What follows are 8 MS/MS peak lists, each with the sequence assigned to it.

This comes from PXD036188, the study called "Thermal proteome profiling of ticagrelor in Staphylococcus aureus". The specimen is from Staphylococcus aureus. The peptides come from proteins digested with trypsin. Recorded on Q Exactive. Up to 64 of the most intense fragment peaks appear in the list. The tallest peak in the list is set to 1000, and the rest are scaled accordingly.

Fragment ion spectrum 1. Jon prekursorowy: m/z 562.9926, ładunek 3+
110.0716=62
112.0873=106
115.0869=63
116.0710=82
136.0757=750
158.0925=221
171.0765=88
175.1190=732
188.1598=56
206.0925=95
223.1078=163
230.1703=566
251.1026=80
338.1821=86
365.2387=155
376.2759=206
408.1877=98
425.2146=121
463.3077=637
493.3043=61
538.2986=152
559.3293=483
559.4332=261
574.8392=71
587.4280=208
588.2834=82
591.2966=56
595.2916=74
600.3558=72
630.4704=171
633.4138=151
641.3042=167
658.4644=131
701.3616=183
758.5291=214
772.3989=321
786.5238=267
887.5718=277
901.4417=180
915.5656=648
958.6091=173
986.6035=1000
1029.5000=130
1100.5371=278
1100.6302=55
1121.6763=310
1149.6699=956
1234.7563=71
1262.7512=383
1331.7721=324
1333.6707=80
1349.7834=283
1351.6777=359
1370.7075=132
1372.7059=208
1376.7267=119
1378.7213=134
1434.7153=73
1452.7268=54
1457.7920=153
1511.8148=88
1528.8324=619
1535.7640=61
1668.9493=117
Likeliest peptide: [TMT6plex]-K[TMT6plex]AQEAYLSYR (99%)
Mods: a TMT 6/10/11-plex tag on the N-terminus and a TMT 6/10/11-plex tag on K1
Monoisotopic mass: 1685.9507 Da
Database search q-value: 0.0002
Residues the ladder does not order: none
Fragment ions:
110.0716=62 = unknown
112.0873=106 = Imm-R-NH3
115.0869=63 = unknown
116.0710=82 = unknown
136.0757=750 = Imm-Y
158.0925=221 = y1-NH3
171.0765=88 = unknown
175.1190=732 = y1
188.1598=56 = unknown
206.0925=95 = unknown
223.1078=163 = SY-CO internal
230.1703=566 = whole tag
251.1026=80 = SY internal
338.1821=86 = y2
365.2387=155 = unknown
376.2759=206 = unknown
408.1877=98 = y3-NH3
425.2146=121 = y3
463.3077=637 = unknown
493.3043=61 = unknown
538.2986=152 = y4
559.3293=483 = unknown
559.4332=261 = a1
574.8392=71 = unknown
587.4280=208 = b1
588.2834=82 = unknown
591.2966=56 = unknown
595.2916=74 = unknown
600.3558=72 = unknown
630.4704=171 = a2
633.4138=151 = unknown
641.3042=167 = unknown
658.4644=131 = b2
701.3616=183 = y5
758.5291=214 = a3
772.3989=321 = y6
786.5238=267 = b3
887.5718=277 = a4
901.4417=180 = y7
915.5656=648 = b4
958.6091=173 = a5
986.6035=1000 = b5
1029.5000=130 = y8
1100.5371=278 = y9
1100.6302=55 = unknown
1121.6763=310 = a6
1149.6699=956 = b6
1234.7563=71 = a7
1262.7512=383 = b7
1331.7721=324 = b8-H2O
1333.6707=80 = unknown
1349.7834=283 = b8
1351.6777=359 = unknown
1370.7075=132 = unknown
1372.7059=208 = unknown
1376.7267=119 = unknown
1378.7213=134 = unknown
1434.7153=73 = unknown
1452.7268=54 = unknown
1457.7920=153 = unknown
1511.8148=88 = unknown
1528.8324=619 = unknown
1535.7640=61 = unknown
1668.9493=117 = unknown

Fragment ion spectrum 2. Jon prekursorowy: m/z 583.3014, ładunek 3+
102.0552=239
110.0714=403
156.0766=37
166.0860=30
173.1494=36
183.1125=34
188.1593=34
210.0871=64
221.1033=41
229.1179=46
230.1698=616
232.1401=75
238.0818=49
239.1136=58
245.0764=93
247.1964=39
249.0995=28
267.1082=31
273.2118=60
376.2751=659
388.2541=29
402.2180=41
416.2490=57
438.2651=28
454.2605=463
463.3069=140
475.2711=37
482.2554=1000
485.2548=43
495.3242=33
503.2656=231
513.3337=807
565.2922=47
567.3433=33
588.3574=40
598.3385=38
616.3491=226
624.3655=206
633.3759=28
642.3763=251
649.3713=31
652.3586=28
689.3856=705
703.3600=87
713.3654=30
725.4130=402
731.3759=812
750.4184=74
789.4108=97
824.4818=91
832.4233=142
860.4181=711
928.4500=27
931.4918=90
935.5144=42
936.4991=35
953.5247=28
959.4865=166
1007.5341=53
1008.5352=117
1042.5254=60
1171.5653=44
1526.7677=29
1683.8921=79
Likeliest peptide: [TMT6plex]-DGTLDEVM[Oxidation]EHK[TMT6plex] (99%)
Mods: a TMT 6/10/11-plex tag on the N-terminus, oxidation on M8 and a TMT 6/10/11-plex tag on K11
Monoisotopic mass: 1746.8864 Da
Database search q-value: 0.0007
Residues the ladder does not order: D1-G2
Fragment ions:
102.0552=239 = Imm-E
110.0714=403 = Imm-H
156.0766=37 = unknown
166.0860=30 = unknown
173.1494=36 = unknown
183.1125=34 = unknown
188.1593=34 = unknown
210.0871=64 = unknown
221.1033=41 = unknown
229.1179=46 = LD internal
230.1698=616 = whole tag
232.1401=75 = unknown
238.0818=49 = unknown
239.1136=58 = EH-CO internal
245.0764=93 = DE internal
247.1964=39 = unknown
249.0995=28 = EH-H2O internal
267.1082=31 = EH internal
273.2118=60 = unknown
376.2751=659 = y1
388.2541=29 = unknown
402.2180=41 = b2
416.2490=57 = unknown
438.2651=28 = unknown
454.2605=463 = unknown
463.3069=140 = unknown
475.2711=37 = a3
482.2554=1000 = unknown
485.2548=43 = b3-H2O
495.3242=33 = y2-H2O
503.2656=231 = b3
513.3337=807 = y2
565.2922=47 = unknown
567.3433=33 = unknown
588.3574=40 = a4
598.3385=38 = b4-H2O
616.3491=226 = b4
624.3655=206 = y3-H2O
633.3759=28 = unknown
642.3763=251 = y3
649.3713=31 = unknown
652.3586=28 = unknown
689.3856=705 = unknown
703.3600=87 = unknown
713.3654=30 = b5-H2O
725.4130=402 = y4-CH4SO
731.3759=812 = b5
750.4184=74 = unknown
789.4108=97 = y4
824.4818=91 = y5-CH4SO
832.4233=142 = a6
860.4181=711 = b6
928.4500=27 = unknown
931.4918=90 = a7
935.5144=42 = unknown
936.4991=35 = unknown
953.5247=28 = y6-CH4SO
959.4865=166 = b7
1007.5341=53 = unknown
1008.5352=117 = unknown
1042.5254=60 = b8-CH4SO
1171.5653=44 = b9-CH4SO
1526.7677=29 = unknown
1683.8921=79 = unknown

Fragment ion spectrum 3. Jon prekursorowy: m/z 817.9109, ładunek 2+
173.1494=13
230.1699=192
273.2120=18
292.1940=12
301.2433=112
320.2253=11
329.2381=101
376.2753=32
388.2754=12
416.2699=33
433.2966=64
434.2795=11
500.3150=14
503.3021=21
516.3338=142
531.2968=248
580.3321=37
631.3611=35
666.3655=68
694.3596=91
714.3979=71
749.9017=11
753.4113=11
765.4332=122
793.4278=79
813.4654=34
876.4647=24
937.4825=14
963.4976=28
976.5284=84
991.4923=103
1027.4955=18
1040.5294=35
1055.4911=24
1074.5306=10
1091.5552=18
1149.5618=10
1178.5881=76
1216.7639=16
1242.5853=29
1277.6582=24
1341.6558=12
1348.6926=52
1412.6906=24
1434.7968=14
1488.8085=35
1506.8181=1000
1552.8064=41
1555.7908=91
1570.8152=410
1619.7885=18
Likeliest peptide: [TMT6plex]-VSDYVM[Oxidation]DM[Oxidation]GK[TMT6plex] (99%)
Mods: a TMT 6/10/11-plex tag on the N-terminus, oxidation on M6, oxidation on M8 and a TMT 6/10/11-plex tag on K10
Monoisotopic mass: 1633.8097 Da
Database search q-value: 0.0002
From protein: tRNA pseudouridine synthase B (truB, P65854)
Organism: Staphylococcus aureus
Residues the ladder does not order: M6-D7
Fragment ions:
173.1494=13 = unknown
230.1699=192 = whole tag
273.2120=18 = unknown
292.1940=12 = unknown
301.2433=112 = a1
320.2253=11 = unknown
329.2381=101 = b1
376.2753=32 = y1
388.2754=12 = a2
416.2699=33 = b2
433.2966=64 = y2
434.2795=11 = unknown
500.3150=14 = unknown
503.3021=21 = a3
516.3338=142 = y3-CH4SO
531.2968=248 = b3
580.3321=37 = y3
631.3611=35 = y4-CH4SO
666.3655=68 = a4
694.3596=91 = b4
714.3979=71 = unknown
749.9017=11 = unknown
753.4113=11 = unknown
765.4332=122 = a5
793.4278=79 = b5
813.4654=34 = unknown
876.4647=24 = b6-CH4SO
937.4825=14 = unknown
963.4976=28 = unknown
976.5284=84 = unknown
991.4923=103 = b7-CH4SO
1027.4955=18 = a7
1040.5294=35 = y7-CH4SO
1055.4911=24 = b7
1074.5306=10 = unknown
1091.5552=18 = unknown
1149.5618=10 = unknown
1178.5881=76 = unknown
1216.7639=16 = unknown
1242.5853=29 = y9-CH4SO
1277.6582=24 = unknown
1341.6558=12 = unknown
1348.6926=52 = unknown
1412.6906=24 = unknown
1434.7968=14 = unknown
1488.8085=35 = unknown
1506.8181=1000 = unknown
1552.8064=41 = unknown
1555.7908=91 = unknown
1570.8152=410 = unknown
1619.7885=18 = unknown

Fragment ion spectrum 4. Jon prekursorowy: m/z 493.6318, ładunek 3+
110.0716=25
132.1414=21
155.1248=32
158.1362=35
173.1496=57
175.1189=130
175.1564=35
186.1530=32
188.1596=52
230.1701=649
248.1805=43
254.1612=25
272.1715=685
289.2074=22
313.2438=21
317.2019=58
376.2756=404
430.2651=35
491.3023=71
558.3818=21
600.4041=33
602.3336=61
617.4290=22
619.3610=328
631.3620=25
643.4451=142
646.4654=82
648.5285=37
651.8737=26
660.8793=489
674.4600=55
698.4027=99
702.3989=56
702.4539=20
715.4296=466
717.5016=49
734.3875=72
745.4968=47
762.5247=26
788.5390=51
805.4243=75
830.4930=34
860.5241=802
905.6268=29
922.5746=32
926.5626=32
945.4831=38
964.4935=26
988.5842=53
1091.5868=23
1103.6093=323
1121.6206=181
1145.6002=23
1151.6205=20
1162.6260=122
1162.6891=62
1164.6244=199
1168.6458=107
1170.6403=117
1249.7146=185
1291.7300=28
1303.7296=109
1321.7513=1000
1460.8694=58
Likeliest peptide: [TMT6plex]-SK[TMT6plex]ADQDK[TMT6plex] (99%)
Mods: a TMT 6/10/11-plex tag on the N-terminus, a TMT 6/10/11-plex tag on K2 and a TMT 6/10/11-plex tag on K7
Monoisotopic mass: 1477.8709 Da
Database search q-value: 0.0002
Residues the ladder does not order: none
Fragment ions:
110.0716=25 = unknown
132.1414=21 = unknown
155.1248=32 = unknown
158.1362=35 = unknown
173.1496=57 = unknown
175.1189=130 = unknown
175.1564=35 = unknown
186.1530=32 = unknown
188.1596=52 = unknown
230.1701=649 = whole tag
248.1805=43 = unknown
254.1612=25 = unknown
272.1715=685 = unknown
289.2074=22 = a1
313.2438=21 = unknown
317.2019=58 = b1
376.2756=404 = y1
430.2651=35 = unknown
491.3023=71 = y2
558.3818=21 = unknown
600.4041=33 = unknown
602.3336=61 = y3-NH3
617.4290=22 = unknown
619.3610=328 = y3
631.3620=25 = unknown
643.4451=142 = unknown
646.4654=82 = a2
648.5285=37 = unknown
651.8737=26 = unknown
660.8793=489 = unknown
674.4600=55 = b2
698.4027=99 = unknown
702.3989=56 = unknown
702.4539=20 = unknown
715.4296=466 = unknown
717.5016=49 = a3
734.3875=72 = y4
745.4968=47 = b3
762.5247=26 = unknown
788.5390=51 = unknown
805.4243=75 = y5
830.4930=34 = unknown
860.5241=802 = b4
905.6268=29 = unknown
922.5746=32 = unknown
926.5626=32 = unknown
945.4831=38 = unknown
964.4935=26 = unknown
988.5842=53 = b5
1091.5868=23 = unknown
1103.6093=323 = b6
1121.6206=181 = unknown
1145.6002=23 = unknown
1151.6205=20 = unknown
1162.6260=122 = unknown
1162.6891=62 = y6
1164.6244=199 = unknown
1168.6458=107 = unknown
1170.6403=117 = unknown
1249.7146=185 = unknown
1291.7300=28 = unknown
1303.7296=109 = unknown
1321.7513=1000 = unknown
1460.8694=58 = unknown

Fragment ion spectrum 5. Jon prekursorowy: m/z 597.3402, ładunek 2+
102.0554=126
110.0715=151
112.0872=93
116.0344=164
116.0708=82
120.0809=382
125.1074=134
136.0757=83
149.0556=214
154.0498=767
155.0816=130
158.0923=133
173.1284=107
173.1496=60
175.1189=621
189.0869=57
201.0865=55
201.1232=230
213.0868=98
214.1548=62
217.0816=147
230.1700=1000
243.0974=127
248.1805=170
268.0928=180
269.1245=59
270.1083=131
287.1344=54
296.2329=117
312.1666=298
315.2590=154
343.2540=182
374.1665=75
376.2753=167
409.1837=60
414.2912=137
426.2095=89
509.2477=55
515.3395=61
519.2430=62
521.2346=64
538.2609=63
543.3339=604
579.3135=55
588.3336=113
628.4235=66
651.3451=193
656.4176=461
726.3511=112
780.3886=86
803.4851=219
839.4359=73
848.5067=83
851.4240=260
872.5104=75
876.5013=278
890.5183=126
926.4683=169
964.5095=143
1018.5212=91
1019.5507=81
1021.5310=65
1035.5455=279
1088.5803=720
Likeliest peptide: [TMT6plex]-LAEIFSER (99%)
Mods: a TMT 6/10/11-plex tag on the N-terminus
Monoisotopic mass: 1192.6655 Da
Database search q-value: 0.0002
Residues the ladder does not order: none
Fragment ions:
102.0554=126 = Imm-E
110.0715=151 = unknown
112.0872=93 = Imm-R-NH3
116.0344=164 = unknown
116.0708=82 = unknown
120.0809=382 = Imm-F
125.1074=134 = unknown
136.0757=83 = unknown
149.0556=214 = unknown
154.0498=767 = unknown
155.0816=130 = unknown
158.0923=133 = y1-NH3
173.1284=107 = unknown
173.1496=60 = unknown
175.1189=621 = y1
189.0869=57 = unknown
201.0865=55 = unknown
201.1232=230 = unknown
213.0868=98 = unknown
214.1548=62 = unknown
217.0816=147 = unknown
230.1700=1000 = whole tag
243.0974=127 = unknown
248.1805=170 = unknown
268.0928=180 = unknown
269.1245=59 = unknown
270.1083=131 = unknown
287.1344=54 = y2-NH3
296.2329=117 = unknown
312.1666=298 = unknown
315.2590=154 = a1
343.2540=182 = b1
374.1665=75 = y3-NH3
376.2753=167 = unknown
409.1837=60 = unknown
414.2912=137 = b2
426.2095=89 = unknown
509.2477=55 = unknown
515.3395=61 = a3
519.2430=62 = unknown
521.2346=64 = y4-NH3
538.2609=63 = y4
543.3339=604 = b3
579.3135=55 = unknown
588.3336=113 = precursor-H2O++
628.4235=66 = a4
651.3451=193 = y5
656.4176=461 = b4
726.3511=112 = unknown
780.3886=86 = y6
803.4851=219 = b5
839.4359=73 = unknown
848.5067=83 = unknown
851.4240=260 = y7
872.5104=75 = b6-H2O
876.5013=278 = unknown
890.5183=126 = b6
926.4683=169 = unknown
964.5095=143 = unknown
1018.5212=91 = unknown
1019.5507=81 = unknown
1021.5310=65 = unknown
1035.5455=279 = unknown
1088.5803=720 = unknown

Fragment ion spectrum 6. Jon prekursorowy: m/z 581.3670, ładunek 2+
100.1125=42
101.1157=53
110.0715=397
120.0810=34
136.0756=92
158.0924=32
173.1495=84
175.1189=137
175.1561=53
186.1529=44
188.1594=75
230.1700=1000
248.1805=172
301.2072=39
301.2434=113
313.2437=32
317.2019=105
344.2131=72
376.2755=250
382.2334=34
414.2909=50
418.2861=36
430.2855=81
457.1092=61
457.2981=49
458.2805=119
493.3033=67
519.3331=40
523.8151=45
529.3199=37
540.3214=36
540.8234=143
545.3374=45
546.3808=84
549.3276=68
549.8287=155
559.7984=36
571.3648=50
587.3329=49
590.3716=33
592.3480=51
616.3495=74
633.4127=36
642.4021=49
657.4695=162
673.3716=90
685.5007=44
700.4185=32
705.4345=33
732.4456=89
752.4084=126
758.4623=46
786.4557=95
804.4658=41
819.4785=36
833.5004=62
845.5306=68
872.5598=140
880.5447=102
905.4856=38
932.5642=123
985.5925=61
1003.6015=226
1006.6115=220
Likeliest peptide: [TMT6plex]-SLGEGIK[TMT6plex] (98%)
Mods: a TMT 6/10/11-plex tag on the N-terminus and a TMT 6/10/11-plex tag on K7
Monoisotopic mass: 1160.7171 Da
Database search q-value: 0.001
From protein: Sensor protein VraS (vraS, Q7A2Q0)
Organism: Staphylococcus aureus
Residues the ladder does not order: G3-E4
Fragment ions:
100.1125=42 = unknown
101.1157=53 = unknown
110.0715=397 = unknown
120.0810=34 = unknown
136.0756=92 = unknown
158.0924=32 = unknown
173.1495=84 = unknown
175.1189=137 = unknown
175.1561=53 = unknown
186.1529=44 = unknown
188.1594=75 = unknown
230.1700=1000 = whole tag
248.1805=172 = unknown
301.2072=39 = unknown
301.2434=113 = unknown
313.2437=32 = unknown
317.2019=105 = b1
344.2131=72 = unknown
376.2755=250 = y1
382.2334=34 = unknown
414.2909=50 = unknown
418.2861=36 = unknown
430.2855=81 = b2
457.1092=61 = unknown
457.2981=49 = unknown
458.2805=119 = unknown
493.3033=67 = unknown
519.3331=40 = unknown
523.8151=45 = unknown
529.3199=37 = unknown
540.3214=36 = unknown
540.8234=143 = unknown
545.3374=45 = unknown
546.3808=84 = y3
549.3276=68 = unknown
549.8287=155 = unknown
559.7984=36 = unknown
571.3648=50 = unknown
587.3329=49 = unknown
590.3716=33 = unknown
592.3480=51 = unknown
616.3495=74 = b4
633.4127=36 = unknown
642.4021=49 = unknown
657.4695=162 = unknown
673.3716=90 = b5
685.5007=44 = unknown
700.4185=32 = unknown
705.4345=33 = unknown
732.4456=89 = y5
752.4084=126 = unknown
758.4623=46 = a6
786.4557=95 = b6
804.4658=41 = unknown
819.4785=36 = unknown
833.5004=62 = unknown
845.5306=68 = y6
872.5598=140 = unknown
880.5447=102 = unknown
905.4856=38 = unknown
932.5642=123 = unknown
985.5925=61 = unknown
1003.6015=226 = unknown
1006.6115=220 = unknown

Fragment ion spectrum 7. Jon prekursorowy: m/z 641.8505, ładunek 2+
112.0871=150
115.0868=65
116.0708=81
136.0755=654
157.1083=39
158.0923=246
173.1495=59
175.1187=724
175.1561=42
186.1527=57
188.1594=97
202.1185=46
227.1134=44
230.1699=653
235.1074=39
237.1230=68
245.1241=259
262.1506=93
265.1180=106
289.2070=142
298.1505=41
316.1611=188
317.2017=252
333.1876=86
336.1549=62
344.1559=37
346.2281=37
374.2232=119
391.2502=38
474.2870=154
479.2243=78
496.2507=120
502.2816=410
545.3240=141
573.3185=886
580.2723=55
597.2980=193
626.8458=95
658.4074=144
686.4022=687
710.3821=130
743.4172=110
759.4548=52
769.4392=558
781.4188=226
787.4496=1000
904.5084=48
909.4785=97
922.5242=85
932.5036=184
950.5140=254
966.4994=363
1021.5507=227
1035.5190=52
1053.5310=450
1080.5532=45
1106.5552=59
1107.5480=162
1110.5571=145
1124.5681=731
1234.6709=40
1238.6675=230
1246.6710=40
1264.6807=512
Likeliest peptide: [TMT6plex]-SGQAITYASR (99%)
Mods: a TMT 6/10/11-plex tag on the N-terminus
Monoisotopic mass: 1281.6880 Da
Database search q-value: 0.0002
Residues the ladder does not order: none
Fragment ions:
112.0871=150 = Imm-R-NH3
115.0868=65 = unknown
116.0708=81 = unknown
136.0755=654 = Imm-Y
157.1083=39 = y1-H2O
158.0923=246 = y1-NH3
173.1495=59 = unknown
175.1187=724 = y1
175.1561=42 = unknown
186.1527=57 = unknown
188.1594=97 = unknown
202.1185=46 = unknown
227.1134=44 = unknown
230.1699=653 = whole tag
235.1074=39 = YA internal
237.1230=68 = TY-CO internal
245.1241=259 = y2-NH3
262.1506=93 = y2
265.1180=106 = TY internal
289.2070=142 = a1
298.1505=41 = unknown
316.1611=188 = y3-NH3
317.2017=252 = b1
333.1876=86 = y3
336.1549=62 = TYA internal
344.1559=37 = unknown
346.2281=37 = a2
374.2232=119 = b2
391.2502=38 = unknown
474.2870=154 = a3
479.2243=78 = y4-NH3
496.2507=120 = y4
502.2816=410 = b3
545.3240=141 = a4
573.3185=886 = b4
580.2723=55 = y5-NH3
597.2980=193 = y5
626.8458=95 = unknown
658.4074=144 = a5
686.4022=687 = b5
710.3821=130 = y6
743.4172=110 = unknown
759.4548=52 = a6
769.4392=558 = b6-H2O
781.4188=226 = y7
787.4496=1000 = b6
904.5084=48 = unknown
909.4785=97 = y8
922.5242=85 = a7
932.5036=184 = b7-H2O
950.5140=254 = b7
966.4994=363 = y9
1021.5507=227 = b8
1035.5190=52 = unknown
1053.5310=450 = unknown
1080.5532=45 = unknown
1106.5552=59 = unknown
1107.5480=162 = unknown
1110.5571=145 = unknown
1124.5681=731 = unknown
1234.6709=40 = unknown
1238.6675=230 = unknown
1246.6710=40 = unknown
1264.6807=512 = unknown

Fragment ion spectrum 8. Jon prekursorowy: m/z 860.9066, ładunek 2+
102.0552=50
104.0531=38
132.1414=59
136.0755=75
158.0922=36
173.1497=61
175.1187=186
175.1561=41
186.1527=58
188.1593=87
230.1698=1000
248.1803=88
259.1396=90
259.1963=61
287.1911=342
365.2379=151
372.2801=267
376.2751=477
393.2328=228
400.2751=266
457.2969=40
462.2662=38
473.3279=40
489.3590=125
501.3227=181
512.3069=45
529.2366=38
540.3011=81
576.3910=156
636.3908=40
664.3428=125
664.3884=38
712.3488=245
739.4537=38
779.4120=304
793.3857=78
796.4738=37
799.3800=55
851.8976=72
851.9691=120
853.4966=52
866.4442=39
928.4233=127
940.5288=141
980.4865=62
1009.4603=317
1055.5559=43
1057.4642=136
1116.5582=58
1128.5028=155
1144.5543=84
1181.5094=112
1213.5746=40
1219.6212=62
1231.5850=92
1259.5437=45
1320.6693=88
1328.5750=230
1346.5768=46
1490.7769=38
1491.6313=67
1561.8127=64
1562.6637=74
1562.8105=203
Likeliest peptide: [TMT6plex]-YFGDSEEAMSVTR (99%)
Mods: a TMT 6/10/11-plex tag on the N-terminus
Monoisotopic mass: 1719.7977 Da
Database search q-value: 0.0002
Residues the ladder does not order: G3-D4, V11-T12
Fragment ions:
102.0552=50 = Imm-E
104.0531=38 = Imm-M
132.1414=59 = unknown
136.0755=75 = Imm-Y
158.0922=36 = y1-NH3
173.1497=61 = unknown
175.1187=186 = y1
175.1561=41 = unknown
186.1527=58 = unknown
188.1593=87 = unknown
230.1698=1000 = whole tag
248.1803=88 = unknown
259.1396=90 = y2-NH3
259.1963=61 = unknown
287.1911=342 = unknown
365.2379=151 = a1
372.2801=267 = unknown
376.2751=477 = unknown
393.2328=228 = b1
400.2751=266 = unknown
457.2969=40 = unknown
462.2662=38 = y4
473.3279=40 = unknown
489.3590=125 = unknown
501.3227=181 = unknown
512.3069=45 = a2
529.2366=38 = unknown
540.3011=81 = b2
576.3910=156 = unknown
636.3908=40 = unknown
664.3428=125 = y6
664.3884=38 = unknown
712.3488=245 = b4
739.4537=38 = unknown
779.4120=304 = unknown
793.3857=78 = y7
796.4738=37 = unknown
799.3800=55 = b5
851.8976=72 = precursor-H2O++
851.9691=120 = unknown
853.4966=52 = unknown
866.4442=39 = unknown
928.4233=127 = b6
940.5288=141 = unknown
980.4865=62 = unknown
1009.4603=317 = y9
1055.5559=43 = unknown
1057.4642=136 = b7
1116.5582=58 = unknown
1128.5028=155 = b8
1144.5543=84 = unknown
1181.5094=112 = y11
1213.5746=40 = unknown
1219.6212=62 = unknown
1231.5850=92 = unknown
1259.5437=45 = b9
1320.6693=88 = unknown
1328.5750=230 = y12
1346.5768=46 = b10
1490.7769=38 = unknown
1491.6313=67 = unknown
1561.8127=64 = unknown
1562.6637=74 = unknown
1562.8105=203 = unknown